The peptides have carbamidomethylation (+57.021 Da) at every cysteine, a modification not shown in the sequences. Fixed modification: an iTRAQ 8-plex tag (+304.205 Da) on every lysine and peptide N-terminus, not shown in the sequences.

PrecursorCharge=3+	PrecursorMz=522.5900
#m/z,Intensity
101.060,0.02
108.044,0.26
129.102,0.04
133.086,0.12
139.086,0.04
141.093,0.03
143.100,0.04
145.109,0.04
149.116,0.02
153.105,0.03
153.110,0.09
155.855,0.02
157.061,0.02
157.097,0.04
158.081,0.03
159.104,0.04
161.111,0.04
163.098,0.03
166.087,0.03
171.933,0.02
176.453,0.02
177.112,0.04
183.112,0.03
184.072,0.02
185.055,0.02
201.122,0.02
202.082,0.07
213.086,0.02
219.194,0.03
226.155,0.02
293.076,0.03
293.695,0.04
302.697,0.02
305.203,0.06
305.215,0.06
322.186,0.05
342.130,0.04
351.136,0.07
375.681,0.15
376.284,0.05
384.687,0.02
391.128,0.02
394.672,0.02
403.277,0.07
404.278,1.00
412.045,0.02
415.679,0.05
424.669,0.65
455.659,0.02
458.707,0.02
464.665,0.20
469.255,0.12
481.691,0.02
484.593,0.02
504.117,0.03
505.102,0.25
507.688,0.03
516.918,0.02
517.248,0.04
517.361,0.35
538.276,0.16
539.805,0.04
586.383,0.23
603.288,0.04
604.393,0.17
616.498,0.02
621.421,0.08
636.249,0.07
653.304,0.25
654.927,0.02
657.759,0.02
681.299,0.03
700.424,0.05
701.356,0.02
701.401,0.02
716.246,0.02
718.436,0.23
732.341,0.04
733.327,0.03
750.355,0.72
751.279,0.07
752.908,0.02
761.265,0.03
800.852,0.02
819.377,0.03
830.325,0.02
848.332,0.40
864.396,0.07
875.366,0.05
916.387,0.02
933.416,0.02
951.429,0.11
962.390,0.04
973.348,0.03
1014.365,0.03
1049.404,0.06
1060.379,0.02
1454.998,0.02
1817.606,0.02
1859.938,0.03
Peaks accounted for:
  166.087 y1
  322.186 y2
  469.255 y3
  636.249 y4
  751.279 y5
  848.332 y6
  424.669 y6(2+)
  481.691 y7(2+)
  1049.404 y8
  404.278 b1
  517.361 b2
  604.393 b3
  718.436 b4
  538.276 y4-H3PO4
  653.304 y5-H3PO4
  750.355 y6-H3PO4
  830.325 y6-H2O
  375.681 y6-H3PO4(2+)
  864.396 y7-H3PO4
  951.429 y8-H3PO4
  586.383 b3-H2O
  700.424 b4-H2O
  701.401 b4-NH3
  376.284 a1
  516.918 parent-NH3(3+)
  183.112 int. IS-H2O
  184.072 int. SN-H2O
  201.122 int. IS
  202.082 int. SN
  213.086 int. PD
  305.215 intact tag
  517.248 parent-NH3(3+) iso1
Top candidate: VISNPDS(ph)FRF (99%)
Modified residues: phosphorylation on S7
Formula: C61[13C]7H105N17[15N]O22P
Observed mass: 1564.748 Da
Order not shown by the fragments: none

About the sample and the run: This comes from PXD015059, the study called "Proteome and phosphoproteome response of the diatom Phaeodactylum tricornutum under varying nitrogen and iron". The sample under study is from Phaeodactylum tricornutum. Sample conditions: material: cells; fraction: fraction 1. MS/MS acquired on LTQ Orbitrap Velos.